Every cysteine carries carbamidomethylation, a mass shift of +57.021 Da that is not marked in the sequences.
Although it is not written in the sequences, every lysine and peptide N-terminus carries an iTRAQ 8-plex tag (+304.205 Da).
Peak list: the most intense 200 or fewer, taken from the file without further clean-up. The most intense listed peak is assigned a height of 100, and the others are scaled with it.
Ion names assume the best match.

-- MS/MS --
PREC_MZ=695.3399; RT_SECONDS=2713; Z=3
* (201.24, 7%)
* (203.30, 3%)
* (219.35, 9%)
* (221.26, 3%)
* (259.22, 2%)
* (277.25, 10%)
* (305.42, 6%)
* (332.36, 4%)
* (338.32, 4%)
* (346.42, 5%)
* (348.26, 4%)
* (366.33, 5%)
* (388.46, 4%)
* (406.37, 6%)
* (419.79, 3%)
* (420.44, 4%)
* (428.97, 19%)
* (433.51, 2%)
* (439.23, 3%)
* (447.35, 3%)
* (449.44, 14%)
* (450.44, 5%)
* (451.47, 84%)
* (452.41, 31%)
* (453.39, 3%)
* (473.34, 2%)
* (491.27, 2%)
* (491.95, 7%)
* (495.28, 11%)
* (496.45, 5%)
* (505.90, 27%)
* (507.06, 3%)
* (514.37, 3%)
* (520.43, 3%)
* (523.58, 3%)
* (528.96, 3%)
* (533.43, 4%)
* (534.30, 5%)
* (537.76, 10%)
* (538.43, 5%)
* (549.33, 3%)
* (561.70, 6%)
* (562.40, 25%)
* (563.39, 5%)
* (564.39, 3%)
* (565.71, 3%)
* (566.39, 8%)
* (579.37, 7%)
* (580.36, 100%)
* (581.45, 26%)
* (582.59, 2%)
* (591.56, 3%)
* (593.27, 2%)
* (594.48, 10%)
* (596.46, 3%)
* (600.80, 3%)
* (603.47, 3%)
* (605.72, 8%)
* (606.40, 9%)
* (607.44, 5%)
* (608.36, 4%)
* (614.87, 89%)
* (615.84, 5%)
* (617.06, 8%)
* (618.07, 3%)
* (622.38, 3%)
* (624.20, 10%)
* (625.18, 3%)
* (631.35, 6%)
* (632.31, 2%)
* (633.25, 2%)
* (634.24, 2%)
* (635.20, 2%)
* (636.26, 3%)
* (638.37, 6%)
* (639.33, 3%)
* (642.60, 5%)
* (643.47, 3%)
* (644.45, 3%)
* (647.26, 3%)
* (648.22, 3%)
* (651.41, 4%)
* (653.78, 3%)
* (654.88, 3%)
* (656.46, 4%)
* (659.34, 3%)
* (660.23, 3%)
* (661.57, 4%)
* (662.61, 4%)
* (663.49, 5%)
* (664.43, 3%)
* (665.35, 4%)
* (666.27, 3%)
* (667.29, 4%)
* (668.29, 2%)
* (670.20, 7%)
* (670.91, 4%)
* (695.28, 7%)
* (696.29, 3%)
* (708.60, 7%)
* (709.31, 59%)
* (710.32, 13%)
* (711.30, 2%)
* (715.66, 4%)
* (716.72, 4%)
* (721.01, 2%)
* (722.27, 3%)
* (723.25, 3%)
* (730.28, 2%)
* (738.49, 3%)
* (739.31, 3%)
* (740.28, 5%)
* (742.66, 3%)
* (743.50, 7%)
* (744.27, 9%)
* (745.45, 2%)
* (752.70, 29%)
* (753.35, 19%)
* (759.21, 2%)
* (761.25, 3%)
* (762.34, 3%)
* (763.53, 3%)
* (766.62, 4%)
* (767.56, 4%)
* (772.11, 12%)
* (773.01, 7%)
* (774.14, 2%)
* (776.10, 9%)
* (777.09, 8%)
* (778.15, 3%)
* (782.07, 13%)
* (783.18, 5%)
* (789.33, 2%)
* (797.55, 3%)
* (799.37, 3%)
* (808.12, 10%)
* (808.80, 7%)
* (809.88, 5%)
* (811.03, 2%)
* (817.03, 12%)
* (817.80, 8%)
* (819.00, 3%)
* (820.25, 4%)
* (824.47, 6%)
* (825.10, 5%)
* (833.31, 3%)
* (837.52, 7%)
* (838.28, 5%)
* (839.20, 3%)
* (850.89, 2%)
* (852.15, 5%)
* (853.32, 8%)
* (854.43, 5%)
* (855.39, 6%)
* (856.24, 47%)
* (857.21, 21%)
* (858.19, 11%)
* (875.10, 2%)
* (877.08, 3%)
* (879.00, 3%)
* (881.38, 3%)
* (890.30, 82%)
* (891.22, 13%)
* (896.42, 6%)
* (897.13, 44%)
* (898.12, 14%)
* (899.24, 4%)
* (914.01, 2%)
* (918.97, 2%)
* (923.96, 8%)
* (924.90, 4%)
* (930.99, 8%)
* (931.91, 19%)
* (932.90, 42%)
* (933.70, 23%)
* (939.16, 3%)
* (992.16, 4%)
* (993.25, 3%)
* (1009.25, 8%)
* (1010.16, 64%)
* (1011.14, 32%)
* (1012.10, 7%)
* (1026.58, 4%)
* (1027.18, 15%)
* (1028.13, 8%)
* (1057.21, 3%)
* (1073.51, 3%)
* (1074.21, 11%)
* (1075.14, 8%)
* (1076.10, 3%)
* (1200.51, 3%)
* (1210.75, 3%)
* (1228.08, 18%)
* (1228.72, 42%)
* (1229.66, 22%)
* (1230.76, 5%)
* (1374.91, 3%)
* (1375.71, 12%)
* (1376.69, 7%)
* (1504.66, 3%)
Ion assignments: y1 +K 451.47 | y2 +E 580.36 | y3 +E 709.31 | y4 +F 856.24 | y4²⁺ 428.97 | y5 +W(diox) 1074.21 | y5²⁺ 537.76 | y6²⁺ +I 594.48 | y10²⁺ 817.03 | b4 782.07 | b5 +D 897.13 | b5²⁺ 449.44 | b6 +I 1010.16 | b6²⁺ 505.90 | b7²⁺ +W(diox) 614.87 | b8 +F 1375.71 | b9 +E 1504.66 | b9²⁺ 752.70 | y2-H2O 562.40 | b7-H2O²⁺ 605.72 | y1 iso1 452.41 | y2-H2O iso1 563.39 | y2 iso1 581.45 | y3 iso1 710.32 | b4 iso1 783.18 | y4 iso1 857.21 | b5 iso1 898.12 | b6 iso1 1011.14 | y5 iso1 1075.14 | b8 iso1 1376.69
Peptide: M(ox)NESDIW(diox)FEEK - strong
Modifications: oxidation on M1 and dioxidation on W7 | Formula: C77[13C]14H138N20[15N]2O31S | Precursor error: -2.4 ppm | Explained intensity: 46% | Bond coverage: 8 of 10 | Precursor neutral mass: 2082.998 Da

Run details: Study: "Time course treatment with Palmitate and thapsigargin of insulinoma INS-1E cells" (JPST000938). Taxonomy: Rattus rattus. Sample details: material: INS-1E insulinoma cells; strain: INS-1E. The digest was prepared with trypsin. The peptide ions were fragmented by CID; the mass spectrometer was LTQ Orbitrap Velos. MS2 resolution: low (0.5 m/z tolerance).